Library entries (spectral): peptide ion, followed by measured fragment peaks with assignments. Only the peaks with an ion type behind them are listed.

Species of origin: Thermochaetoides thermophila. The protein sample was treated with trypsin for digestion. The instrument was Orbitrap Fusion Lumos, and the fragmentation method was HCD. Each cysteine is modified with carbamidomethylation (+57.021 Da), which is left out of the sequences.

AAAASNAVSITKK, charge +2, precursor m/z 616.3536
m/z = 202.082; height = 3; annotation = internal-SN
m/z = 212.103; height = 3; annotation = internal-AAS-H2O
m/z = 214.118; height = 71; annotation = b3
m/z = 230.113; height = 4; annotation = internal-AAS
m/z = 230.150; height = 11; annotation = internal-TK
m/z = 257.161; height = 13; annotation = a4
m/z = 273.119; height = 7; annotation = internal-ASN
m/z = 275.208; height = 9; annotation = y2
m/z = 285.156; height = 18; annotation = b4
m/z = 301.151; height = 5; annotation = internal-AAAS
m/z = 344.156; height = 4; annotation = internal-AASN
m/z = 344.193; height = 3; annotation = a5
m/z = 354.177; height = 6; annotation = b5-H2O
m/z = 372.188; height = 7; annotation = b5
m/z = 376.256; height = 20; annotation = y3
m/z = 430.764; height = 4; annotation = y8²⁺
m/z = 465.768; height = 3; annotation = y9-NH3²⁺
m/z = 468.220; height = 4; annotation = b6-H2O
m/z = 469.204; height = 5; annotation = b6-NH3
m/z = 474.280; height = 15; annotation = y9²⁺
m/z = 486.230; height = 4; annotation = b6
m/z = 489.339; height = 7; annotation = y4
m/z = 500.793; height = 5; annotation = y10-H2O²⁺
m/z = 509.798; height = 25; annotation = y10²⁺
m/z = 536.311; height = 9; annotation = y11-H2O²⁺
m/z = 536.806; height = 5; annotation = y11-NH3²⁺
m/z = 540.241; height = 4; annotation = b7-NH3
m/z = 545.317; height = 47; annotation = y11²⁺
m/z = 557.268; height = 8; annotation = b7
m/z = 571.830; height = 3; annotation = y12-H2O²⁺
m/z = 576.371; height = 37; annotation = y5
m/z = 580.835; height = 17; annotation = y12²⁺
m/z = 607.348; height = 10; annotation = parent-H2O²⁺
m/z = 607.843; height = 6; annotation = parent-NH3²⁺
m/z = 656.335; height = 3; annotation = b8
m/z = 675.440; height = 34; annotation = y6
m/z = 746.477; height = 31; annotation = y7
m/z = 843.494; height = 5; annotation = y8-NH3
m/z = 860.519; height = 43; annotation = y8
m/z = 929.540; height = 4; annotation = y9-H2O
m/z = 930.525; height = 10; annotation = y9-NH3
m/z = 947.551; height = 100; annotation = y9
m/z = 1000.576; height = 3; annotation = y10-H2O
m/z = 1001.562; height = 7; annotation = y10-NH3
m/z = 1018.588; height = 50; annotation = y10
m/z = 1071.613; height = 3; annotation = y11-H2O
m/z = 1072.599; height = 4; annotation = y11-NH3
m/z = 1089.625; height = 37; annotation = y11
Reliability: near certain